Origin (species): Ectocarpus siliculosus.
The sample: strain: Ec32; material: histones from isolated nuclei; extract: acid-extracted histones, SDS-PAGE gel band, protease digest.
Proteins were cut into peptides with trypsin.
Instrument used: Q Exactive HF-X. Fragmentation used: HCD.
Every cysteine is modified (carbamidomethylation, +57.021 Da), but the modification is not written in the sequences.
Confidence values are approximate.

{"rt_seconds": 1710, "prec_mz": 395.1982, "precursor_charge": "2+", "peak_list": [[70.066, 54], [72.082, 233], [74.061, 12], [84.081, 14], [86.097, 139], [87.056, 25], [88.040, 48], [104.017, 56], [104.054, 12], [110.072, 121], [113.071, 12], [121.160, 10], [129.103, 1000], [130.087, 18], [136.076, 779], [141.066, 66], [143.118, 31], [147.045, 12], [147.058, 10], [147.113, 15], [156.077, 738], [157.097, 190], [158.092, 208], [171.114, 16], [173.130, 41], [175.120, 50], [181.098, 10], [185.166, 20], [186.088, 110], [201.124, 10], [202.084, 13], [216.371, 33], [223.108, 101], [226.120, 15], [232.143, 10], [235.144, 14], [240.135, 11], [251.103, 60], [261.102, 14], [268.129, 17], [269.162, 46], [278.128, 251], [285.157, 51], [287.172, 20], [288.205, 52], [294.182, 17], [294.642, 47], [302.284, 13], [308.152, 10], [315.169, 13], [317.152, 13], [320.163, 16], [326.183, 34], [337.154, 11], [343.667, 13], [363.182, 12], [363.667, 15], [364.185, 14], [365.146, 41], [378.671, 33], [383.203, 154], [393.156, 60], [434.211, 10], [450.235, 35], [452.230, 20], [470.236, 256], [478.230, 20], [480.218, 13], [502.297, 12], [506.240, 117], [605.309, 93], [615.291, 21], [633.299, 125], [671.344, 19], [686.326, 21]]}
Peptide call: GVYSGGIH
Probability: 99%
Modifications: none
Bonds covered: 6 of 7
Source protein: Light harvesting complex protein (LHCP23, D7G8V9)
Residues: 205-212
Neutral mass: 788.382 Da
Fragment ions:
immonium V	72.082
immonium L/I	86.097
immonium H	110.072
a2	129.103
immonium Y	136.076
internal GI-CO	143.118
y1	156.077
b2	157.097
internal GI	171.114
internal SGG	202.084
internal YS-CO	223.108
internal YS	251.103
y2	269.162
y6-H2O++	308.152
y6++	317.152
b3	320.163
y3	326.183
internal YSGG	365.146
y4	383.203
y5-H2O	452.230
y5	470.236
y6-H2O	615.291
y6	633.299